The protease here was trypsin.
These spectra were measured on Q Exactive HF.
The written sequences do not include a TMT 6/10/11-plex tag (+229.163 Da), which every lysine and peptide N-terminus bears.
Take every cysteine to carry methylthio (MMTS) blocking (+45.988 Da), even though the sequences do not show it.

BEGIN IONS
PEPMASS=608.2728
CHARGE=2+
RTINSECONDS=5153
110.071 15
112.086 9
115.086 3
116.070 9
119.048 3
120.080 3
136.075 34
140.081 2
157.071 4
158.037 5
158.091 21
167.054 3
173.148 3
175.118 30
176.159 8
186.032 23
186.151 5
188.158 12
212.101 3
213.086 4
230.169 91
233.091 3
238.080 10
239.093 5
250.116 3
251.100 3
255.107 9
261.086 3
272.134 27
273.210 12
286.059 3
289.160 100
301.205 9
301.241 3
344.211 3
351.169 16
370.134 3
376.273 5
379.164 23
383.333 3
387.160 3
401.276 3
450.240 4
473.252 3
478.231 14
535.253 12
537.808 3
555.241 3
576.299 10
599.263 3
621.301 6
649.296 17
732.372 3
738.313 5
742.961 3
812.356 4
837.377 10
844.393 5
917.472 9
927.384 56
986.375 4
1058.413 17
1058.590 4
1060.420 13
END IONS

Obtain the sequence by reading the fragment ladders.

For the precursor at m/z 608.2728 in charge state 2+, the neutral mass is 1214.531 Da.

Here is the y series, read from the C-terminus and starting from water plus a proton (19.018):
y1 175.118: +156.100 = R
y2 289.160: +114.042 = N
y 738.313: +449.153 = a gap, not read here
y 837.377: +99.064 = V
Gap from the last y ion to MH+: 378.16 = C(+45.99) with the terminal +229.16

The b series goes from the N-terminus, and its starting value is a proton (1.007):
b1 379.164: +378.157 = C(+45.99) with the terminal +229.16
b2 478.231: +99.067 = V
b3 535.253: +57.022 = G
b4 649.296: +114.043 = N
b5 812.356: +163.060 = Y
b6 927.384: +115.028 = D
Final b -> MH+ less water: 270.14 = possibly N + R

The matching peptide is CVGNYDNR; 1214.538 Da is its calculated mass.

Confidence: 99%
Annotation: {"y2": 289.160, "intact tag": 230.169, "b6": 927.384, "Y immonium": 136.075, "y1": 175.118, "y2-NH3": 272.134, "b1": 379.164, "y1-NH3": 158.091, "b4": 649.296, "a1": 351.169, "b2": 478.231, "b3": 535.253, "y7": 837.377, "R-NH3 immonium": 112.086, "a4": 621.301, "y6": 738.313, "a2": 450.240, "b5": 812.356, "precursor-H2O 2+": 599.263, "y3-NH3": 387.160}